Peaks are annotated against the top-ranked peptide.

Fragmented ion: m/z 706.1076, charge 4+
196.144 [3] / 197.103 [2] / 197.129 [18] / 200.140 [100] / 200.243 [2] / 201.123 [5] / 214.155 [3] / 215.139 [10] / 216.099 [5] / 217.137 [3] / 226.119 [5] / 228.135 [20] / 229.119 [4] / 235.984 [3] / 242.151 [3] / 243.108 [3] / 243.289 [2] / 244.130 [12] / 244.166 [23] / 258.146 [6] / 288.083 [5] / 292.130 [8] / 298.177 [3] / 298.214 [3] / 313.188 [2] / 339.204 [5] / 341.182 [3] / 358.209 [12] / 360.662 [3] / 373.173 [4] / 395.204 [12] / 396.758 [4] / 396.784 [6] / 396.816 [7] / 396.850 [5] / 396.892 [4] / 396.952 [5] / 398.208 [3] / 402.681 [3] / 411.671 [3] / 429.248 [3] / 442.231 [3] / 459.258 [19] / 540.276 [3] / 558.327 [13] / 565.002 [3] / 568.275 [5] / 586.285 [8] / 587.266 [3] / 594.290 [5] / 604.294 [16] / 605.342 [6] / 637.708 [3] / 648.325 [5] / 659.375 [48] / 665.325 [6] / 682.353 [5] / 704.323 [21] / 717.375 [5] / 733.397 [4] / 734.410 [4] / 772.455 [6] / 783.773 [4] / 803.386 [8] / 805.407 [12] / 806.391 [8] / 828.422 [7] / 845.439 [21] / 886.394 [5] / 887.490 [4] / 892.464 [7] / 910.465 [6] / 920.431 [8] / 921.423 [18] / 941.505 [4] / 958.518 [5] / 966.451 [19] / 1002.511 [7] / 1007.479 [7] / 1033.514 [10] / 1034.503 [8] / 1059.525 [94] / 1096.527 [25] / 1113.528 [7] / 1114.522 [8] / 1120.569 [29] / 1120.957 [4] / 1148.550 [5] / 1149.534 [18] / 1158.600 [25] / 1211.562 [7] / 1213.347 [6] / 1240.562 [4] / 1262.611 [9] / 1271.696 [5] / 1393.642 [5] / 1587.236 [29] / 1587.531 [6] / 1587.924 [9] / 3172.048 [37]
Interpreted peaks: 648.325 (y5), 806.391 (y7), 921.423 (y8), 1034.503 (y9), 1149.534 (y10), 1262.611 (y11), 1393.642 (y12), 228.135 (b2), 258.146 (y2-H2O), 892.464 (b9-NH3), 1120.569 (b11-NH3), 828.422 (b15-NH3^2), 200.140 (a2), 298.177 (int(PVT)), 373.173 (int(EN[+0.9840]K)), 540.276 (int(PVTNQ))
Call: NIPVTNQAAIDKYMIDLDGTEN[+0.9840]KEK
Conf.: likely, 80%
Alternative assignments: another sequence or form, unlikely, 20%
Precursor neutral mass: 2820.401 Da

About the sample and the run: The sample derives from Schistosoma mansoni. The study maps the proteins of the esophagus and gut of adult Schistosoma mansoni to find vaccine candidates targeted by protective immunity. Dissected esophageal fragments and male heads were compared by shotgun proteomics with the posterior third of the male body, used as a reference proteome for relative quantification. The sample: material: esophageal fragment; time: adult, 45 days after mouse infection. The proteins were cleaved with trypsin.